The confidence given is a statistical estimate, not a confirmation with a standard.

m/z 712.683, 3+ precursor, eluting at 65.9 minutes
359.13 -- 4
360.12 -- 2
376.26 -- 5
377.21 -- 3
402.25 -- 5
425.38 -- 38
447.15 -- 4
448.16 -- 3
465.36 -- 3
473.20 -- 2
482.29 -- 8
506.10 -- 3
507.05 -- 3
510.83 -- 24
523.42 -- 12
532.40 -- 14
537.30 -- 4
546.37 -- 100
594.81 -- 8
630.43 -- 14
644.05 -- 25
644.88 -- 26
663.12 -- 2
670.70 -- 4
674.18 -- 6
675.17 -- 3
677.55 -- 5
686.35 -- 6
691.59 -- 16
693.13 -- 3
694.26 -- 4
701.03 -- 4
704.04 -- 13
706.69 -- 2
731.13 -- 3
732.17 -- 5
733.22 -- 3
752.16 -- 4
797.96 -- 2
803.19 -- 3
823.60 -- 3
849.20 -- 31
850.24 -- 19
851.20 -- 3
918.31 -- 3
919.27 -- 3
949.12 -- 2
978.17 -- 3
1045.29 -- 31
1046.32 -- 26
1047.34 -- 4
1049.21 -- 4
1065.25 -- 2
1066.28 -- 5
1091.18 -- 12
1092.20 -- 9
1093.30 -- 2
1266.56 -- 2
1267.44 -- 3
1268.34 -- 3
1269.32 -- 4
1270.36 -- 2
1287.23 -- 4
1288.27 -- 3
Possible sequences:
* (tmt)-FC(cam)HEC(cam)GAPVPPIFGYR (prob. 0.99)
Mods: a TMT 6/10/11-plex tag on the N-terminus, carbamidomethylation on C2 and carbamidomethylation on C5 | Molecular formula: C95[13C]4H143N24[15N]O24S2 | From protein: Double zinc ribbon and ankyrin repeat-containing protein 1 (Dzank1, Q8C008) | Measured neutral mass: 2135.027 Da | Residues the ladder does not order: F1-H3, P8-V9, P11-R16
Ions assigned:
- y6, 752.16
- y7, 849.20
- y7(2+), 425.38
- y9, 1045.29
- y9(2+), 523.42
- b3, 674.18
- b4, 803.19
- b5(2+), 482.29
- b6(2+), 510.83
- b7, 1091.18
- b7(2+), 546.37
- b9, 1287.23
- b9(2+), 644.05
- b3 isotope, 675.17
- y7 isotope, 850.24
- b7 isotope, 1092.20
- b9 isotope, 1288.27

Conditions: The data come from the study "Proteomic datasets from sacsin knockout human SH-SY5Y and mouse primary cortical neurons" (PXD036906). Source organism: Mus musculus. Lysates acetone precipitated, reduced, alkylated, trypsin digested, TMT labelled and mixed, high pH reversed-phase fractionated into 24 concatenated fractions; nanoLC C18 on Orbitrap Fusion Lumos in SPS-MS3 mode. The sample was digested using trypsin. Fragmentation technique: CID. Fragments were measured at unit resolution, so match them within 0.5 m/z.